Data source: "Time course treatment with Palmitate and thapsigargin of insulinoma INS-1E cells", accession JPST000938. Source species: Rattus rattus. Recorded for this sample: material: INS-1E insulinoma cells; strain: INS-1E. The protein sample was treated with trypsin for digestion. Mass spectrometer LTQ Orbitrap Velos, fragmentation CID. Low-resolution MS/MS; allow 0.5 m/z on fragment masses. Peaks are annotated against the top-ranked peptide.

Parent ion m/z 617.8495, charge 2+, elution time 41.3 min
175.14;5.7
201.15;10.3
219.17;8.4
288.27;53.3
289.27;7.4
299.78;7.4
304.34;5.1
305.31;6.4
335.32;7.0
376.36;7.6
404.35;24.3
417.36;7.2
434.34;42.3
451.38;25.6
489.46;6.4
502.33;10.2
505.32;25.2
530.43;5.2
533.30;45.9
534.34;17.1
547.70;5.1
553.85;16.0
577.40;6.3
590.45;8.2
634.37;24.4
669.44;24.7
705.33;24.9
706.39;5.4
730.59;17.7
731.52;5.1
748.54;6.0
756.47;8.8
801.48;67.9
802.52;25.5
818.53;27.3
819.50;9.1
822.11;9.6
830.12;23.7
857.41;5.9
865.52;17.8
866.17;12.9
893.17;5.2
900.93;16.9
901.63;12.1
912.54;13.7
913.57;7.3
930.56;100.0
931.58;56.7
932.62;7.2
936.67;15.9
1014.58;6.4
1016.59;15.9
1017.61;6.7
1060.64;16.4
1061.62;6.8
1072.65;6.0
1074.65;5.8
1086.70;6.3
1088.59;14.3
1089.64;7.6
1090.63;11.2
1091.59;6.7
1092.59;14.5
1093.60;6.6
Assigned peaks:
801.48 → y(7)+
434.34 → b(1)+
818.53 → b(5)+
802.52 → y(7)+ M+1
505.32 → b(2)+
705.33 → b(4)+
634.37 → b(3)+
730.59 → y(6)+
1060.64 → b(7)+
819.50 → b(5)+ M+1
417.36 → y(3)+
1061.62 → b(7)+ M+1
175.14 → y(1)+
706.39 → b(4)+ M+1
530.43 → y(4)+
731.52 → y(6)+ M+1
304.34 → y(2)+
Proposed peptide: [iTRAQ8plex]-EAEALIER
Certainty: confident
Molecular formula: C46[13C]7H91N14[15N]O18; Theoretical neutral mass: 1233.6872 Da; Share of listed intensity explained: 31%; Bonds covered: 7 of 7; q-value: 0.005; Precursor neutral mass: 1233.684 Da